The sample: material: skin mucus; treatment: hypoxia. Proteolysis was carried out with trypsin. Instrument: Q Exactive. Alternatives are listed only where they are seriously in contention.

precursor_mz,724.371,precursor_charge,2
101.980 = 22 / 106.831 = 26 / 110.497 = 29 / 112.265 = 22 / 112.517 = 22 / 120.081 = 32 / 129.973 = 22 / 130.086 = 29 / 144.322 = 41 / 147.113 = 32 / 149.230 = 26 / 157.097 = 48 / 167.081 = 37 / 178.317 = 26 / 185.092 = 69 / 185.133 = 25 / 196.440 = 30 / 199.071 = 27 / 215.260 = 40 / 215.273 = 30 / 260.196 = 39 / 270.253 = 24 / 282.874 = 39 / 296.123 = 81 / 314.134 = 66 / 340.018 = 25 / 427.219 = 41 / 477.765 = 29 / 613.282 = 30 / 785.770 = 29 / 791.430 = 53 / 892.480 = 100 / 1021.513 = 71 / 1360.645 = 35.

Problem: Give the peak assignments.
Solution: y1 +K = 147.113, y2 +I = 260.196, y7 = 791.430, y8 +T = 892.480, y9 +E = 1021.513, b2 +PS = 185.092, b3 +E = 314.134, b4 +L = 427.219, y1-NH3 = 130.086, b2-H2O = 167.081, b3-H2O = 296.123, a2 = 157.097

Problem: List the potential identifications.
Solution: PSELETAMESLIK (99%)

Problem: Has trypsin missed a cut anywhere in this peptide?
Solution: No missed sites.